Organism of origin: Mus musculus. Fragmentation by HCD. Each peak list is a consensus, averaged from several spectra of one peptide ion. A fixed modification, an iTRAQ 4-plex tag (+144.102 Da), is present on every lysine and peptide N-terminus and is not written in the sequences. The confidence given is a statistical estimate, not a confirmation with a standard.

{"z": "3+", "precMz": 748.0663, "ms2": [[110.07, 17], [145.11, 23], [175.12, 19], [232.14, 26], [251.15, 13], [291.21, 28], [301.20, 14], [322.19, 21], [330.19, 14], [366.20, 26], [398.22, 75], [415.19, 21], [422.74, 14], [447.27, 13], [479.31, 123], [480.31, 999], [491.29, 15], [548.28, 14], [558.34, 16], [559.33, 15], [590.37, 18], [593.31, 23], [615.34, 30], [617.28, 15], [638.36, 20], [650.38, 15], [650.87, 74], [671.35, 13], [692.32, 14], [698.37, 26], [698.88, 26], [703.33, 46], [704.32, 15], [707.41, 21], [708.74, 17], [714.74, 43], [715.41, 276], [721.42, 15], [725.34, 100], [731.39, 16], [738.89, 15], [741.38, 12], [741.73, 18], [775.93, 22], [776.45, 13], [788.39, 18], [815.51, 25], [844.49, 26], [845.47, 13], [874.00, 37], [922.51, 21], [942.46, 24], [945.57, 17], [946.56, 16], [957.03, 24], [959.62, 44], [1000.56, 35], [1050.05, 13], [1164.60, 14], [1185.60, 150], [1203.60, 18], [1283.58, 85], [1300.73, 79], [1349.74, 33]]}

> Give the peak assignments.
H immonium 110.07
intact tag 145.11
b1 232.14
internal HL 251.15
y1 291.21
a2 301.20
b6-98^2 366.20
b3-98 398.22
b6^2 415.19
b7-98^2 422.74
internal PVHL 447.27
y6^2 480.31
y3 491.29
y4 590.37
b10-98^2 593.31
y9^2 650.87
b5 692.32
y10^2 707.41
prec-98^3 715.41
b6-98 731.39
y11^2 775.93
b7-98 844.49
y13^2 874.00
b7 942.46
y15-98^2 957.03
y6 959.62
b10-98 1185.60
b10 1283.58
y9 1300.73

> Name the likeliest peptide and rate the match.
SPS[Phospho]PVHLPEDPKVAEK, near certain

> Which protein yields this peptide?
La-related protein 4B (Larp4b, Q6A0A2), residues 601 to 616.

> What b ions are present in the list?
b1, b5, b6, b7 and b10.

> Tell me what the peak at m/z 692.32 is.
mz=692.32; ion=b5; description=the first 5 residues (SPSPV), charge 1+

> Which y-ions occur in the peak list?
y1, y3, y4, y6, y9, y10, y11 and y13.